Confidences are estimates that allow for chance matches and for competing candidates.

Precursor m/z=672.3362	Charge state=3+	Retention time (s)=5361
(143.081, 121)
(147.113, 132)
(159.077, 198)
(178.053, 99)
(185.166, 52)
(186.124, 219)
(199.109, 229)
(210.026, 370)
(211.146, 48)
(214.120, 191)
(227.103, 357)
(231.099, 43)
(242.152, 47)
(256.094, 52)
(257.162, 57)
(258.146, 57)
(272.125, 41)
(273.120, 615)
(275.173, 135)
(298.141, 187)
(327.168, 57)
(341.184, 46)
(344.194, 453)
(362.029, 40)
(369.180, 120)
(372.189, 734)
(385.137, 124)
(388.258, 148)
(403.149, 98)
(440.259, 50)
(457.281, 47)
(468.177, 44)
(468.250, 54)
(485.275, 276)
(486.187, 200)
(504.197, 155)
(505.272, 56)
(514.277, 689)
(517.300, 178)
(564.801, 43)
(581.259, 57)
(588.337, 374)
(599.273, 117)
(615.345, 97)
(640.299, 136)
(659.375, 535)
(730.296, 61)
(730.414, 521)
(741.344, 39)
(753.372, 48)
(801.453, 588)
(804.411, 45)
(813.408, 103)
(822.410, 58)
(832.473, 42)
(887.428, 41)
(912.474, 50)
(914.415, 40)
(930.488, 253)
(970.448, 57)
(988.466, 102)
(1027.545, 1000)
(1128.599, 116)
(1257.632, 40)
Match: SANVIN(+0.98)GTETPEAAAAELQK
Probability correct: 90%
Mass error: +0.6 ppm; Explained intensity: 84%; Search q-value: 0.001; Residues the ladder does not order: S1-A2, N6-T8
Assigned peaks: 1027.545 is y10, 372.189 is b4, 514.277 is y10^2, 273.120 is b3, 801.453 is y8, 659.375 is y6, 730.414 is y7, 344.194 is a4, 588.337 is y5, 227.103 is internal PE, 485.275 is b5, 930.488 is y9, 199.109 is internal TP, 186.124 is internal NV-CO, 159.077 is b2, 214.120 is internal NV, 298.141 is internal PEA, 517.300 is y4, 388.258 is y3, 640.299 is b7-NH3, 275.173 is y2, 147.113 is y1, 143.081 is internal AA, 369.180 is internal PEAA, 1128.599 is y11, 813.408 is y16-H2O^2, 988.466 is b10, 403.149 is internal N(+0.98)GTE, 822.410 is y16^2, 970.448 is b10-H2O, 258.146 is y2-NH3, 257.162 is y2-H2O, 505.272 is y10-H2O^2, 468.250 is b5-NH3, 256.094 is b3-NH3, 912.474 is y9-H2O, 457.281 is a5, 242.152 is internal LQ, 231.099 is internal TE, 564.801 is y11^2, 272.125 is internal EAA, 1257.632 is y12, 741.344 is b8-NH3

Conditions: The digestion used trypsin. The instrument used was Q Exactive.